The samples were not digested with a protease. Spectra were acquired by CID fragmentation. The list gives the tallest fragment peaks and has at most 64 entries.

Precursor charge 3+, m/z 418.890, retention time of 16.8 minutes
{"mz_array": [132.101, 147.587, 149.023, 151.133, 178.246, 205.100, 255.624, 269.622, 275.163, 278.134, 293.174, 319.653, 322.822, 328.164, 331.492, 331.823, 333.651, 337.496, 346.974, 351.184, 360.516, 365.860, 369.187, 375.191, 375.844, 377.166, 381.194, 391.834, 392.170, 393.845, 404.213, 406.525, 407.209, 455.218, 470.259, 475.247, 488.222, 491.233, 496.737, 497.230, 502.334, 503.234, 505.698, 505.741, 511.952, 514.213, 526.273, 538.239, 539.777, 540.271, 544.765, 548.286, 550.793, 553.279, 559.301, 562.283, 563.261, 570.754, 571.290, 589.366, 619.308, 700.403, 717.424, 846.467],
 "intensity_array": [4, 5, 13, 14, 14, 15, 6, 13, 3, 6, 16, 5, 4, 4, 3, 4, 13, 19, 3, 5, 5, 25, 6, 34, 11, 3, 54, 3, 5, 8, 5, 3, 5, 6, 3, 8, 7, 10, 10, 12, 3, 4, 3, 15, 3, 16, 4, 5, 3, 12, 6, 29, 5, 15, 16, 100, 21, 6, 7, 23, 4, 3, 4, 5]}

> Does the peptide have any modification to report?
Nope.

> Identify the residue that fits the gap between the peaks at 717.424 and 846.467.
The spacing of 129.043 matches glutamate (E), whose residue mass is 129.043.

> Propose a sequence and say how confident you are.
HRDEQSRTLL, 0.99

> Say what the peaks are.
562.283: b9²⁺, 381.194: a3, 589.366: y5, 559.301: y9²⁺, 205.100: b3²⁺, 553.279: b9-H2O²⁺, 505.741: b8²⁺, 269.622: b4²⁺, 333.651: b5²⁺, 497.230: b8-NH3²⁺, 496.737: b8-H2O²⁺, 455.218: b7²⁺, 538.239: b4, 846.467: y7, 392.170: b3-NH3, 147.587: b2²⁺, 550.793: y9-NH3²⁺, 717.424: y6, 132.101: y1, 502.334: y4, 377.166: b6²⁺, 700.403: y6-NH3

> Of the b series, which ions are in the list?
b2, b3, b4, b5, b6, b7, b8 and b9.

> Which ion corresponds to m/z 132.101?
For m/z 132.101, the assignment is y1: the last residue (L), charge 1+.

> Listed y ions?
y1, y4, y5, y6, y7 and y9.